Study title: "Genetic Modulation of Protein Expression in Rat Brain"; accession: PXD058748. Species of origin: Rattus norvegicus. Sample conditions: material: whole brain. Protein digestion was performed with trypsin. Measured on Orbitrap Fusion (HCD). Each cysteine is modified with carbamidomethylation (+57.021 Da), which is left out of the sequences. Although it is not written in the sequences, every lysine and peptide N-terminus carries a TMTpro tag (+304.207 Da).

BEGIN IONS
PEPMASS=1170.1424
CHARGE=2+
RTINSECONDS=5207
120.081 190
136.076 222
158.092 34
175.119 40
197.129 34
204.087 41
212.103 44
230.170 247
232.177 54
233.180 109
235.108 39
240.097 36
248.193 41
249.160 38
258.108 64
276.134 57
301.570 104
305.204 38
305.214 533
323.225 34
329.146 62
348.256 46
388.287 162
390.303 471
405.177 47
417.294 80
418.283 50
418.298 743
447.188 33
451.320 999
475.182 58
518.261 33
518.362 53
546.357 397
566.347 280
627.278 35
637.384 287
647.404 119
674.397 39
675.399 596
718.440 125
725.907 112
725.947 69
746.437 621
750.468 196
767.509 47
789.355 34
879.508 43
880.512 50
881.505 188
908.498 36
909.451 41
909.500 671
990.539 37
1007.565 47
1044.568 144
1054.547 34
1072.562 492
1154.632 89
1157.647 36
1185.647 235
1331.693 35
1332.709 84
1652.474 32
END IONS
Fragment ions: y1 (451.320) | y2 (566.347) | y3 (637.384) | y4 (750.468) | y5 (879.508) | y6 (1007.565) | y7 (1154.632) | b1 (418.298) | b2 (546.357) | b3 (675.399) | b4 (746.437) | b5 (909.500) | b6 (1072.562) | b7 (1185.647) | b8 (1332.709) | y6-NH3 (990.539) | b6-H2O (1054.547) | a1 (390.303) | a2 (518.362) | a3 (647.404) | a4 (718.440) | a5 (881.505) | a6 (1044.568) | a7 (1157.647) | int AY (235.108) | int QE-H2O (240.097) | int QE (258.108) | int FQ (276.134) | int QEA (329.146) | int FQE (405.177) | int IFQE (518.261) | imm. F (120.081) | imm. Y (136.076) | cleaved tag (305.214)
Likeliest peptide: LQEAYYIFQELADK, probability 99%
Molecular formula: C97[13C]14H169N19[15N]4O31; Calculated mass: 2338.2706 Da; Matched intensity: 82%; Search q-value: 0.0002; Neutral mass: 2338.270 Da